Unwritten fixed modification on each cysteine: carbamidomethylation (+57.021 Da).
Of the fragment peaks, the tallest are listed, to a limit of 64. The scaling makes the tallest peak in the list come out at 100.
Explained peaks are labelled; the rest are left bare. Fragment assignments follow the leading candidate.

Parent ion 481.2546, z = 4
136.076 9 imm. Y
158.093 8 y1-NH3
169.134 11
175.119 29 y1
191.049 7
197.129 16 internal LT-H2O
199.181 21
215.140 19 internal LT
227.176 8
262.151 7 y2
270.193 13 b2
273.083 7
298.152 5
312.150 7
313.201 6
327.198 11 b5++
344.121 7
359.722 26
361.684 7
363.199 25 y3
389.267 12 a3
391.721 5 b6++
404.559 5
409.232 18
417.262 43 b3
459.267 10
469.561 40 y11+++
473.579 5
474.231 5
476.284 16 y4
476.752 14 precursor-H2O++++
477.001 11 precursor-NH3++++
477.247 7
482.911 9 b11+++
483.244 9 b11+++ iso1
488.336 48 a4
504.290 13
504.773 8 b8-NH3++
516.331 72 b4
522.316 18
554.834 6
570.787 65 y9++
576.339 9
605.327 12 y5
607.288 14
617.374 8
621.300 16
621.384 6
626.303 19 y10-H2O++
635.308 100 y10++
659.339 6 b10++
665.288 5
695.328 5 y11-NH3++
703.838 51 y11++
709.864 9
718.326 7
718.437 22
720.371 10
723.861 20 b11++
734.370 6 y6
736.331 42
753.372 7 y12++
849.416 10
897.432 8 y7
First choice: RLFVHESRYEELTSR, probability 99%
Chemical formula: C84H132N26O26
Monoisotopic mass: 1920.9806 Da
Precursor mass error: +4.5 ppm
Intensity explained: 67%
Bonds covered: 12 of 14
Source protein: aldehyde dehydrogenase (NAD(+)) (NITINOP_2690, A0A0S4KWV5)
Neutral mass: 1920.989 Da

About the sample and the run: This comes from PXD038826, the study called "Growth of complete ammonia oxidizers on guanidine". The sample under study is from Candidatus Nitrospira inopinata. The protease used was trypsin. Mass spectrometer Q Exactive HF, fragmentation HCD.